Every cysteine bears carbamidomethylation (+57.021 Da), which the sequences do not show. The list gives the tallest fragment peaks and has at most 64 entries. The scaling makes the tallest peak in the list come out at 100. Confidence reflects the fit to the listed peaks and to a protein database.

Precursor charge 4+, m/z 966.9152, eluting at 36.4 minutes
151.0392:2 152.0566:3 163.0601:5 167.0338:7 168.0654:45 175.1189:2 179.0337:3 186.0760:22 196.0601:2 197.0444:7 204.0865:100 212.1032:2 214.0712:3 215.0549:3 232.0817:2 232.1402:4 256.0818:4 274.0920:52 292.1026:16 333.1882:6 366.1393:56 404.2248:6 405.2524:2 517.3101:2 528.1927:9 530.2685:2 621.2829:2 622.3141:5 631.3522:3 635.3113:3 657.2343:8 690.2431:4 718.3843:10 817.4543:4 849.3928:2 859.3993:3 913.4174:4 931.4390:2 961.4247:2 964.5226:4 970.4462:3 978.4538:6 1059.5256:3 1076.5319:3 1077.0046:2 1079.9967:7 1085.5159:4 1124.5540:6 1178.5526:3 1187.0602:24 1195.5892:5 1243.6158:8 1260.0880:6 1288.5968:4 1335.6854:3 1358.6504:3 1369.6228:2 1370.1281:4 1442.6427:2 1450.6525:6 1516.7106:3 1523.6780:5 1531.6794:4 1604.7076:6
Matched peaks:
175.1189  y1 +R
232.1402  y2 +G
333.1882  y3 +T
404.2248  y4 +A
517.3101  y5 +L
631.3522  y6 +N
718.3843  y7 +S
817.4543  y8 +V
964.5226  y9 +F
1124.5540  y10 +C
1195.5892  y11 +A
1358.6504  y12 +Y
1516.7106  y14 +GT
978.4538  y18^2
1178.5526  y11-17
168.0654  oxonium HexNAc-2H2O
186.0760  oxonium HexNAc-H2O
204.0865  oxonium HexNAc
274.0920  oxonium NeuAc-H2O
292.1026  oxonium NeuAc
366.1393  oxonium HexHexNAc
528.1927  oxonium Hex2HexNAc
657.2343  oxonium HexHexNAcNeuAc
859.3993  Y2^3
913.4174  Y3^3
1085.5159  Y0^2
1187.0602  Y1^2
1260.0880  Y1+Fuc^2
1288.5968  Y2^2
1369.6228  Y3^2
1450.6525  Y4^2
1531.6794  Y5^2
212.1032  internal-PN
1370.1281  Y3^2 13C
Sequence: ITPNNN[Glycan:HexNAc3Hex4Fuc1NeuAc1]GTYACFVSNLATGR
Reliability: 90%
Elemental formula: C157H250N32O78S; Calculated monoisotopic mass: 3863.6300 Da; Backbone bonds with an ion: 14 of 19; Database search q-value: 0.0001; Neutral mass: 3863.632 Da; Order taken from the database: I1-T2, P3-N6, G7-T8

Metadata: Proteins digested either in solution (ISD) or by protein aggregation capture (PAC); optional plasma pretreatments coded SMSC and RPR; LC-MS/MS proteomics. The digestion used trypsin. MS/MS fragmentation: HCD.